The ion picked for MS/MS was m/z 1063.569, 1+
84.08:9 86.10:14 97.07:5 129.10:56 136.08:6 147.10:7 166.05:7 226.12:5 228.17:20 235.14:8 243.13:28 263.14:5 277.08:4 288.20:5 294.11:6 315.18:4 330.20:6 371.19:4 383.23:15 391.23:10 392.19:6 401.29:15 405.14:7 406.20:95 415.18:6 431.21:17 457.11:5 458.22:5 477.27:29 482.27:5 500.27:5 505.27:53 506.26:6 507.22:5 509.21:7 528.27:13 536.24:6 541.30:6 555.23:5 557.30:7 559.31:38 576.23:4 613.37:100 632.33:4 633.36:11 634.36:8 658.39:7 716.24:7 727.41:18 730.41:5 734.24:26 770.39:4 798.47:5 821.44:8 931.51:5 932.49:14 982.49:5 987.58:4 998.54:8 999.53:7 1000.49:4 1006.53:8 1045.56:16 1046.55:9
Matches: {"IEYVKPSDL": "near certain, 99%"}
Mods: none
Molecular formula: C49H78N10O16
Monoisotopic mass: 1062.5597 Da
Bond coverage: 5 of 8
Protein match: CDK5 and ABL1 enzyme substrate 2 (CABLES2, Q9BTV7)
Protein positions: 332-340
Stretches of unproven order: I1-E2, S7-L9
Matched peaks:
84.08 9 K-NH3 immonium
86.10 14 L/I immonium
97.07 5 unassigned
129.10 56 unassigned
136.08 6 Y immonium
147.10 7 unassigned
166.05 7 unassigned
226.12 5 unassigned
228.17 20 unassigned
235.14 8 unassigned
243.13 28 b2
263.14 5 unassigned
277.08 4 unassigned
288.20 5 unassigned
294.11 6 unassigned
315.18 4 unassigned
330.20 6 unassigned
371.19 4 unassigned
383.23 15 unassigned
391.23 10 int(YVK)
392.19 6 unassigned
401.29 15 unassigned
405.14 7 unassigned
406.20 95 b3
415.18 6 unassigned
431.21 17 y4
457.11 5 unassigned
458.22 5 unassigned
477.27 29 a4
482.27 5 unassigned
500.27 5 unassigned
505.27 53 b4
506.26 6 unassigned
507.22 5 unassigned
509.21 7 unassigned
528.27 13 unassigned
536.24 6 unassigned
541.30 6 y5-H2O
555.23 5 unassigned
557.30 7 unassigned
559.31 38 y5
576.23 4 unassigned
613.37 100 unassigned
632.33 4 unassigned
633.36 11 b5
634.36 8 unassigned
658.39 7 y6
716.24 7 unassigned
727.41 18 unassigned
730.41 5 b6
734.24 26 unassigned
770.39 4 unassigned
798.47 5 unassigned
821.44 8 y7
931.51 5 unassigned
932.49 14 unassigned
982.49 5 unassigned
987.58 4 unassigned
998.54 8 unassigned
999.53 7 unassigned
1000.49 4 unassigned
1006.53 8 unassigned
1045.56 16 precursor-H2O
1046.55 9 precursor-NH3

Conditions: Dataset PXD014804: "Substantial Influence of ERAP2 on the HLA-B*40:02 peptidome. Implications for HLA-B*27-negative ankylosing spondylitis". The sample was taken from Homo sapiens. Experimental condition: strain: HMy2.C1R transfected with HLA-B*40:02; material: B lymphoblastoid cells; extract: HLA class I-bound peptides (W6/32 immunoaffinity, acid elution). No enzymatic digestion preceded the measurement of these peptides. The fragmentation method was HCD, and the measurements were made on Q Exactive.